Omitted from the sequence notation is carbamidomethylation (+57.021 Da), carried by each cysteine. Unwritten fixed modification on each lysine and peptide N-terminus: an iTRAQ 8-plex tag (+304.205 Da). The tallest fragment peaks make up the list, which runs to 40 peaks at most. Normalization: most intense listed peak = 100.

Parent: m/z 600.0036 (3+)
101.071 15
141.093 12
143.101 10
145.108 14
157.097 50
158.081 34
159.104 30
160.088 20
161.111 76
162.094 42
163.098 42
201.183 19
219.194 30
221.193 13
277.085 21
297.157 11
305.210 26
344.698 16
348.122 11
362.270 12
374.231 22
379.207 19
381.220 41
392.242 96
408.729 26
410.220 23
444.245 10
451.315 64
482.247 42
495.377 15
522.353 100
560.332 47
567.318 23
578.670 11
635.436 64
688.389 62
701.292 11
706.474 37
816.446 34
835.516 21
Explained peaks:
522.353  y2
392.242  b1
635.436  y3
451.315  y1
688.389  b4
560.332  b3
706.474  y4
816.446  b5
305.210  tag ion
835.516  y5
277.085  internal-M[+15.9949]E
101.071  imm(Q)
701.292  internal-PAQQM[+15.9949]E
348.122  internal-M[+15.9949]EA
578.670  p-CH4SO³⁺
Suggested sequence: SPAQQM[+15.9949]EALAK
Confidence: near certain
Mods: oxidation on M6
Molecular formula: C63[13C]14H132N20[15N]2O24S
Calculated monoisotopic mass: 1796.9916 Da
Precursor error: -1.5 ppm
Taxon: Phaeodactylum tricornutum
Order not fixed by the main ion series: P2-A3

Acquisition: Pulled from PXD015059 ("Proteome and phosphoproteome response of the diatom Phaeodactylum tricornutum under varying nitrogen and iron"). The sample analysed here came from Phaeodactylum tricornutum. Experimental condition: material: cells. Protease used: trypsin. Source instrument: LTQ Orbitrap Velos.